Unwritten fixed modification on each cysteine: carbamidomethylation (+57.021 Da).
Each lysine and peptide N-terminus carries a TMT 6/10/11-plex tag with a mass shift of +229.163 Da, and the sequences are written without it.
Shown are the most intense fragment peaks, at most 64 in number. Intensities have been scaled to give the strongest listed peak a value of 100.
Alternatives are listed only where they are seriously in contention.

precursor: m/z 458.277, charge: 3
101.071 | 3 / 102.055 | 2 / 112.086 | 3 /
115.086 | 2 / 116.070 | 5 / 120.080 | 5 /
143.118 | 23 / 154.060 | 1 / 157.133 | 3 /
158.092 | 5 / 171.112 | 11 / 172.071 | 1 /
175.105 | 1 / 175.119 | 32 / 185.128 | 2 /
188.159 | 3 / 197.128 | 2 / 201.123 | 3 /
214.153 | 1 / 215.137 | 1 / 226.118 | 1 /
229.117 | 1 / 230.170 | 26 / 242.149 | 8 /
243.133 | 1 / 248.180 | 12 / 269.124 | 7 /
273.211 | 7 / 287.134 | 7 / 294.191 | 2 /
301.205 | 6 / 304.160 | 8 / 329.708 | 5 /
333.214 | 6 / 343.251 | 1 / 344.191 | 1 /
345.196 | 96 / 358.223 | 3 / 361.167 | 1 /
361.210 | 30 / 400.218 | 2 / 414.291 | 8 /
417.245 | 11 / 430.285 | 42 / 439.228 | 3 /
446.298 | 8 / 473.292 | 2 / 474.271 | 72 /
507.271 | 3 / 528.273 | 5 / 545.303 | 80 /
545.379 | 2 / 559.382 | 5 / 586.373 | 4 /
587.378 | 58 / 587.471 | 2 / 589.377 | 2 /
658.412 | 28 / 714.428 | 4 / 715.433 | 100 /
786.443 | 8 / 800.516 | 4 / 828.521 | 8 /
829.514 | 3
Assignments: 175.119 [y1], 304.160 [y2], 417.245 [y3], 474.271 [y4], 545.303 [y5], 786.443 [y8], 361.210 [b1], 587.378 [b3], 658.412 [b4], 715.433 [b5], 828.521 [b6], 158.092 [y1-NH3], 287.134 [y2-NH3], 400.218 [y3-NH3], 528.273 [y5-NH3], 333.214 [a1], 446.298 [a2], 559.382 [a3], 143.118 [int. GL-CO], 157.133 [int. LA-CO], 171.112 [int. GL], 185.128 [int. LA], 215.137 [int. LE-CO], 242.149 [int. LAG], 243.133 [int. LE], 102.055 [E immonium], 112.086 [R-NH3 immonium], 230.170 [whole tag]
Match: MLLAGLAGLER
Chance of being right: 99%
PTMs: only the fixed ones | Explained intensity: 69% | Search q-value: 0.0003 | Observed mass: 1371.809 Da | Stretches of unproven order: none

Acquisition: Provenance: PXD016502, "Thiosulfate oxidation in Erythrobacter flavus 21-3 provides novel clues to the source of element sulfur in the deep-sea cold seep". Species of origin: Qipengyuania flava. The study asks how the cold-seep bacterium Erythrobacter flavus 21-3, which lacks the Sox complex, oxidises thiosulfate and makes zero-valent sulfur. TMT proteomics compared cells grown in 2216E medium with or without 40 mM thiosulfate, harvested at 18 h and 36 h, in three biological replicates. Candidate genes were then tested with knockout mutants. Conditions of this sample: strain: 21-3; genome: CP032228; material: cells; genotype: wild type; medium: 2216E marine broth in artificial seawater. Enzymatic digestion was performed using trypsin. Fragment spectra were generated by HCD and measured on Q Exactive Plus.